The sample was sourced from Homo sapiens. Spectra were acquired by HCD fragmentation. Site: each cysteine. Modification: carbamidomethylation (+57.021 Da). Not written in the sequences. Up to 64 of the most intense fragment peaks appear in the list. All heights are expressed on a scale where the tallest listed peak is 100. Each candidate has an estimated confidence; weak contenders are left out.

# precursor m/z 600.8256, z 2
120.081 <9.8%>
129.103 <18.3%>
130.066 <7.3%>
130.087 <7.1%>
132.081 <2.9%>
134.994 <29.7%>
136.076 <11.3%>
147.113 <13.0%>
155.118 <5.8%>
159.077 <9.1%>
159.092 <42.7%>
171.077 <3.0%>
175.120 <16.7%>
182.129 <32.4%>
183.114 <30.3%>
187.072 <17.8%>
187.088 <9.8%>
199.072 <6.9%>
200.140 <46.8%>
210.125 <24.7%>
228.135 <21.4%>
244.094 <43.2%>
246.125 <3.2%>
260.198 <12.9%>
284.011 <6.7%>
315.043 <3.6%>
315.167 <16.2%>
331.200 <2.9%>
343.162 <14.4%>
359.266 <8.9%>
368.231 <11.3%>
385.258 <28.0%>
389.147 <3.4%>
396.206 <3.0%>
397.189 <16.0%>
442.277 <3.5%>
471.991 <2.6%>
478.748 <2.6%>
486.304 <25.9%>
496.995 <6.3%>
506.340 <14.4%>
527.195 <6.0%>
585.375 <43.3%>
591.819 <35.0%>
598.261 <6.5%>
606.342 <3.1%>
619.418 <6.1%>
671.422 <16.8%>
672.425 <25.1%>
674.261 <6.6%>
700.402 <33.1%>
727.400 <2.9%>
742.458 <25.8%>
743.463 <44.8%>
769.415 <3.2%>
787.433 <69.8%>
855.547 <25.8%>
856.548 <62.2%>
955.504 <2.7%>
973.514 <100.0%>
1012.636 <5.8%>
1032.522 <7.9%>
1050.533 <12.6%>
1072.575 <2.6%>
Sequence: QVWSDVTPLR [99%]
Molecular formula: C54H85N15O16; Precursor mass error: +5.6 ppm; Cleavages seen: 8 of 9; Protein: 72 kDa type IV collagenase (MMP2, P08253); Residues: 149-158; Order not fixed by the main ion series: P8-L9
Fragment ions:
175.120  y1
385.258  y3
486.304  y4
585.375  y5
700.402  y6
787.433  y7
973.514  y8
1072.575  y9
228.135  b2
368.231  y3-NH3
955.504  y8-H2O
478.748  y8-NH3^2+
210.125  b2-H2O
396.206  b3-H2O
397.189  b3-NH3
598.261  b5-H2O
200.140  a2
591.819  precursor-H2O^2+
389.147  internal-WSD
159.092  immonium W